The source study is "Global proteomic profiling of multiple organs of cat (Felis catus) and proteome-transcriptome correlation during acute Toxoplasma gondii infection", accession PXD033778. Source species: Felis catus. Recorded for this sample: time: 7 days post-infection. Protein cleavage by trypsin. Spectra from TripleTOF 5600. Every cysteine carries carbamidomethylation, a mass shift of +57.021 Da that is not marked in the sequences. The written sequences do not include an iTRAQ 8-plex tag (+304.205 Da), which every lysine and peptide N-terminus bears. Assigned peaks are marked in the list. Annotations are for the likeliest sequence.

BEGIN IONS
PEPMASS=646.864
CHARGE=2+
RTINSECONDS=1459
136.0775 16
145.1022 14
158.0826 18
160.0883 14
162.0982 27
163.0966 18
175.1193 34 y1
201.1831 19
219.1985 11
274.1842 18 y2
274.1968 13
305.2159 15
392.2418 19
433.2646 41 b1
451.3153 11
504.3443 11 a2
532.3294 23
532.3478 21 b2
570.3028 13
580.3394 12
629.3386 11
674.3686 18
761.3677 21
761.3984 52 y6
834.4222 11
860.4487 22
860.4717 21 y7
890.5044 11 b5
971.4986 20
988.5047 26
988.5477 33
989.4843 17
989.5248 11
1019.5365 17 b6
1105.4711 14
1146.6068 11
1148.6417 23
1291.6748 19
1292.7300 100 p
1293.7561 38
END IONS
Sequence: QVPFNEVR
Conf.: 0.95
Mods: only the fixed ones
Calculated monoisotopic mass: 1291.7191 Da
Bonds covered: 5 of 7
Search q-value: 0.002
Species: Felis catus
Stretches of unproven order: P3-N5